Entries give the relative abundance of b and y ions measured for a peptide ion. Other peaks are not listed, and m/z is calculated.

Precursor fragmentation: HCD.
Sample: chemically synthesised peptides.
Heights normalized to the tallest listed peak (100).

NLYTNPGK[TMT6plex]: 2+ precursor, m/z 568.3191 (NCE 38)
228.134 -> 22 [b2]
322.700 -> 2 [y4++]
376.276 -> 18 [y1]
391.198 -> 16 [b3]
433.297 -> 16 [y2]
530.350 -> 100 [y3]
644.393 -> 19 [y4]
745.441 -> 21 [y5]
908.504 -> 10 [y6]

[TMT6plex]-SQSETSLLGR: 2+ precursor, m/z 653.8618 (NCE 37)
175.119 -> 72 [y1]
232.140 -> 18 [y2]
317.202 -> 34 [b1]
345.224 -> 13 [y3]
445.261 -> 26 [b2]
458.309 -> 9 [y4]
532.293 -> 20 [b3]
545.341 -> 14 [y5]
646.388 -> 46 [y6]
661.335 -> 45 [b4]
762.383 -> 31 [b5]
775.431 -> 12 [y7]
849.415 -> 100 [b6]
862.463 -> 34 [y8]
962.499 -> 68 [b7]
990.521 -> 27 [y9]
1075.583 -> 21 [b8]

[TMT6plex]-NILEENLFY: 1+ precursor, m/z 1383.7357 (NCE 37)
344.213 -> 100 [b1]
457.297 -> 81 [b2]
570.381 -> 53 [b3]
699.424 -> 49 [b4]
828.466 -> 33 [b5]
942.509 -> 34 [b6]
1055.593 -> 5 [b7]

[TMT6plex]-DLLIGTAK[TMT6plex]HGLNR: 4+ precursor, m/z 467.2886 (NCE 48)
175.119 -> 11 [y1]
289.162 -> 2 [y2]
298.667 -> 2 [y5++]
345.197 -> 100 [b1]
402.246 -> 2 [y3]
458.281 -> 70 [b2]
477.296 -> 2 [y6++]
512.814 -> 2 [y7++]
563.338 -> 2 [y8++]
571.365 -> 27 [b3]
591.849 -> 5 [y9++]
596.326 -> 5 [y5]
684.449 -> 2 [b4]
741.471 -> 1 [b5]

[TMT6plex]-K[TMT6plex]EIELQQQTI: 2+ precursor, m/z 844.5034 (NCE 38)
132.102 -> 11 [y1]
233.150 -> 17 [y2]
536.344 -> 52 [b5++]
587.428 -> 14 [b1]
600.374 -> 100 [b6++]
664.403 -> 81 [b7++]
716.471 -> 25 [b2]
728.432 -> 29 [b8++]
778.956 -> 8 [b9++]
829.555 -> 18 [b3]
958.597 -> 47 [b4]
1071.681 -> 27 [b5]
1199.740 -> 32 [b6]
1327.799 -> 9 [b7]

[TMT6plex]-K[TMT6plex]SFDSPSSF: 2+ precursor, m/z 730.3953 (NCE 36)
166.086 -> 5 [y1]
253.118 -> 5 [y2]
340.150 -> 1 [y3]
437.203 -> 6 [y4]
468.781 -> 100 [b4++]
512.297 -> 20 [b5++]
524.235 -> 2 [y5]
560.824 -> 8 [b6++]
587.428 -> 5 [b1]
604.340 -> 19 [b7++]
647.856 -> 7 [b8++]
674.460 -> 2 [b2]
821.529 -> 1 [b3]
936.555 -> 15 [b4]
1023.588 -> 6 [b5]

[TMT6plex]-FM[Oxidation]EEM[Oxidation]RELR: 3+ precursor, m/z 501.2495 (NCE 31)
175.119 -> 34 [y1]
287.177 -> 8 [y4++]
288.203 -> 100 [y2]
360.695 -> 69 [y5++]
377.239 -> 15 [b1]
417.246 -> 11 [y3]
425.216 -> 23 [y6++]
489.737 -> 3 [y7++]
524.274 -> 10 [b2]
543.252 -> 4 [b6++]
607.773 -> 30 [b7++]
653.317 -> 18 [b3]
664.315 -> 8 [b8++]
720.382 -> 1 [y5]
782.359 -> 27 [b4]

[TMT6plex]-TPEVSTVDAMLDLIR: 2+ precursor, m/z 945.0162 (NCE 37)
175.119 -> 29 [y1]
288.203 -> 5 [y2]
331.218 -> 100 [b1]
401.287 -> 64 [y3]
516.314 -> 6 [y4]
557.313 -> 23 [b3]
629.398 -> 5 [y5]
656.382 -> 14 [b4]
743.414 -> 8 [b5]
760.439 -> 4 [y6]
779.911 -> 2 [y14++]
831.476 -> 56 [y7]
844.461 -> 6 [b6]
943.530 -> 5 [b7]
946.503 -> 10 [y8]
1045.571 -> 5 [y9]
1058.557 -> 17 [b8]
1129.594 -> 6 [b9]
1146.619 -> 6 [y10]
1233.651 -> 13 [y11]
1260.634 -> 4 [b10]
1332.719 -> 7 [y12]
1461.762 -> 2 [y13]
1488.745 -> 4 [b12]
1558.815 -> 21 [y14]

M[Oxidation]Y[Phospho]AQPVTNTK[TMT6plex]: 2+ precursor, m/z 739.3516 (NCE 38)
376.276 -> 28 [y1]
391.072 -> 58 [b2]
444.771 -> 6 [y6++]
462.109 -> 54 [b3]
477.323 -> 23 [y2]
590.168 -> 14 [b4]
591.366 -> 26 [y3]
692.414 -> 51 [y4]
791.482 -> 10 [y5]
888.535 -> 100 [y6]
1016.594 -> 5 [y7]
1087.631 -> 5 [y8]

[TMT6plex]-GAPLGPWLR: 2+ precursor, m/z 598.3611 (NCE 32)
175.119 -> 90 [y1]
287.192 -> 25 [b1]
288.203 -> 11 [y2]
358.229 -> 79 [b2]
455.269 -> 12 [y8++]
568.366 -> 42 [b4]
571.335 -> 9 [y4]
625.387 -> 100 [b5]
628.357 -> 15 [y5]
741.441 -> 5 [y6]
838.493 -> 95 [y7]
908.519 -> 58 [b7]
909.531 -> 41 [y8]
1021.603 -> 40 [b8]

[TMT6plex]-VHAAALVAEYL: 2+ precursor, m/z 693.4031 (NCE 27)
132.102 -> 3 [y1]
295.165 -> 30 [y2]
340.208 -> 23 [b5++]
396.750 -> 61 [b6++]
424.208 -> 3 [y3]
446.284 -> 60 [b7++]
466.298 -> 2 [b2]
481.803 -> 63 [b8++]
495.245 -> 3 [y4]
537.335 -> 2 [b3]
546.324 -> 100 [b9++]
594.313 -> 1 [y5]
608.372 -> 3 [b4]
627.856 -> 9 [b10++]
792.493 -> 9 [b6]
891.561 -> 10 [b7]
962.598 -> 5 [b8]
1091.641 -> 9 [b9]

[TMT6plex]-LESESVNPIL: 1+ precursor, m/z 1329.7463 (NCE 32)
245.186 -> 1 [y2]
342.239 -> 5 [y3]
343.254 -> 14 [b1]
456.282 -> 3 [y4]
472.297 -> 21 [b2]
559.329 -> 9 [b3]
642.382 -> 1 [y6]
688.371 -> 39 [b4]
775.404 -> 70 [b5]
874.472 -> 53 [b6]
988.515 -> 100 [b7]
1085.568 -> 10 [b8]
1198.652 -> 14 [b9]

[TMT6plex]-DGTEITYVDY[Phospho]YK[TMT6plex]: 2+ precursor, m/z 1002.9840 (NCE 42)
345.197 -> 51 [b1]
376.276 -> 53 [y1]
402.219 -> 17 [b2]
503.266 -> 33 [b3]
539.339 -> 22 [y2]
632.309 -> 100 [b4]
745.393 -> 33 [b5]
782.369 -> 19 [y3]
846.441 -> 27 [b6]
897.396 -> 11 [y4]
996.464 -> 6 [y5]
1009.504 -> 13 [b7]
1108.572 -> 6 [b8]
1159.527 -> 4 [y6]
1223.599 -> 13 [b9]
1260.575 -> 3 [y7]

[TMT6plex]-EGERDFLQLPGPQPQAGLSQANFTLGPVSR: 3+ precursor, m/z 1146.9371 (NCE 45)
175.119 -> 35 [y1]
262.151 -> 11 [y2]
351.193 -> 8 [b4++]
359.213 -> 25 [b1]
408.706 -> 47 [b5++]
416.234 -> 8 [b2]
458.272 -> 20 [y4]
482.240 -> 14 [b6++]
515.294 -> 39 [y5]
538.782 -> 16 [b7++]
545.277 -> 27 [b3]
602.812 -> 100 [b8++]
628.378 -> 25 [y6]
659.354 -> 43 [b9++]
701.378 -> 14 [b4]
707.880 -> 8 [b10++]
729.425 -> 23 [y7]
736.391 -> 20 [b11++]
784.917 -> 5 [b12++]
816.405 -> 34 [b5]
848.946 -> 6 [b13++]
876.494 -> 16 [y8]
963.473 -> 12 [b6]
990.537 -> 20 [y9]
1061.574 -> 28 [y10]
1076.557 -> 30 [b7]
1189.632 -> 11 [y11]
1204.616 -> 55 [b8]
1276.664 -> 26 [y12]
1317.700 -> 16 [b9]
1446.770 -> 17 [y14]
1447.767 -> 7 [y27++]
1471.774 -> 8 [b11]
1517.807 -> 12 [y15]
1742.918 -> 8 [y17]